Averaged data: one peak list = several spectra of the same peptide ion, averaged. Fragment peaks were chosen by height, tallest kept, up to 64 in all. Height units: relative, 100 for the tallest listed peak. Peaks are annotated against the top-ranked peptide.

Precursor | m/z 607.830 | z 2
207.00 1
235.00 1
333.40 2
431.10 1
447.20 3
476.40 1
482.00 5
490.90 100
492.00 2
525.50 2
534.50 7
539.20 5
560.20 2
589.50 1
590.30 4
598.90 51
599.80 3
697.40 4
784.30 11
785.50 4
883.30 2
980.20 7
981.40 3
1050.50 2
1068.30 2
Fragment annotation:
| m/z | ion |
|---|---|
| 207.00 | a(2) |
| 235.00 | b(2) |
| 431.10 | b(4) |
| 447.20 | y(4) |
| 490.90 | y(9)^2 |
| 560.20 | y(5) |
| 598.90 | precursor-18^2 |
| 697.40 | y(6) |
| 784.30 | y(7) |
| 883.30 | y(8) |
| 1068.30 | b(10) |
Putative peptide: FSPVSHLNSVK, high
Theoretical neutral mass: 1213.6455 Da
Intensity explained: 79%
Protein: Oligopeptidase A (prlC, P27298)
Protein positions: 67-77
Organism: Escherichia coli

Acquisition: Biological source: Escherichia coli. Fragment ions were generated by CID. MS2 resolution: low (0.5 m/z tolerance).